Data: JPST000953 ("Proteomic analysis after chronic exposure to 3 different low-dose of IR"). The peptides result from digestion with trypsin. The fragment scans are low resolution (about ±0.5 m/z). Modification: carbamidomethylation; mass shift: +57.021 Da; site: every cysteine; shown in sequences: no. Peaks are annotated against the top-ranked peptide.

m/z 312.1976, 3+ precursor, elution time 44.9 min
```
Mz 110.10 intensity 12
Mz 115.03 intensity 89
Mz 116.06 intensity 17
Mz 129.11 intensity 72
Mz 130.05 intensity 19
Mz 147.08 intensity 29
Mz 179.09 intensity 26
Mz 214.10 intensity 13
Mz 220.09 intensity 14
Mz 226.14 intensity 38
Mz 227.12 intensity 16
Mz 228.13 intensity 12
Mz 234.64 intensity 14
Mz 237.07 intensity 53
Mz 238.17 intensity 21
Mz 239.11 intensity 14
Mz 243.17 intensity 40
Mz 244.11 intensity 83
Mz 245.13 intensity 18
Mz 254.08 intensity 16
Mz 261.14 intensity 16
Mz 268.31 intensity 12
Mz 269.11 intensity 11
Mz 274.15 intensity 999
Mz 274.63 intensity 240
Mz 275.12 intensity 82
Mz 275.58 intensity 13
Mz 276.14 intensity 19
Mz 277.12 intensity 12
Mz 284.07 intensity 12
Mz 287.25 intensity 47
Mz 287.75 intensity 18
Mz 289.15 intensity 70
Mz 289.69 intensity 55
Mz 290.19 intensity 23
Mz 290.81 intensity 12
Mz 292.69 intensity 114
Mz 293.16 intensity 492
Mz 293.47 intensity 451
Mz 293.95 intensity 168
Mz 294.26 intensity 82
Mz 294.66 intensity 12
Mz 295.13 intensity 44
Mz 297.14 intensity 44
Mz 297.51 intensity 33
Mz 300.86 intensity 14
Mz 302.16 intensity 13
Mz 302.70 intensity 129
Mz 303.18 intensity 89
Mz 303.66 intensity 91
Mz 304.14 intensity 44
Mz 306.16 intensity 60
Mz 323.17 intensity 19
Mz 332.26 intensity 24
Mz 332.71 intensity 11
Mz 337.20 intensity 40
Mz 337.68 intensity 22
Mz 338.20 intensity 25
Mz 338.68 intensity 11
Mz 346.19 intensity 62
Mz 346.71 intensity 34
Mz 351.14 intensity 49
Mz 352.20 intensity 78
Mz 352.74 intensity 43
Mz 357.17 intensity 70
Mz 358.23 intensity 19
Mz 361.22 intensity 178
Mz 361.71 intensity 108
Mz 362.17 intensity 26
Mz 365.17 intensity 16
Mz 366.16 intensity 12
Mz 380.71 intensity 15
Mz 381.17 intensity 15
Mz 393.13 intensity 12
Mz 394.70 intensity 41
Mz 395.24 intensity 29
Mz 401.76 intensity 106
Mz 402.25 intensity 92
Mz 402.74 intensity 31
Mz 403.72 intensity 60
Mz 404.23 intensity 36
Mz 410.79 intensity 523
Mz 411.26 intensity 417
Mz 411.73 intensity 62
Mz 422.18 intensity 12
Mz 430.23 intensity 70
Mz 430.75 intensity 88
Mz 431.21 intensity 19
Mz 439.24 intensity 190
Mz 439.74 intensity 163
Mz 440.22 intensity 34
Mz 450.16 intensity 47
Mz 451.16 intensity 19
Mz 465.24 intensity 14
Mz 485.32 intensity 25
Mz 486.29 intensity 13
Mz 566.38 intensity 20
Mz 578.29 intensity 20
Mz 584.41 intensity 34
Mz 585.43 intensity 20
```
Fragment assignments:
* 147.08 = y1
* 244.11 = y2
* 357.17 = y3
* 485.32 = y4
* 584.41 = y5
* 292.69 = y5 2+
* 361.22 = y6 2+
* 410.79 = y7 2+
* 274.15 = y7 3+
* 439.24 = y8 2+
* 293.47 = y8 3+
* 115.03 = b2
* 351.14 = b4
* 450.16 = b5
* 358.23 = y3 iso1
* 451.16 = b5 iso1
Candidates, best first:
* GGVHVKLPK (almost certain)
PTMs: none; Mass error: -5.4 ppm; Explained intensity: 40%; Bond coverage: 8 of 8; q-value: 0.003; Precursor neutral mass: 933.571 Da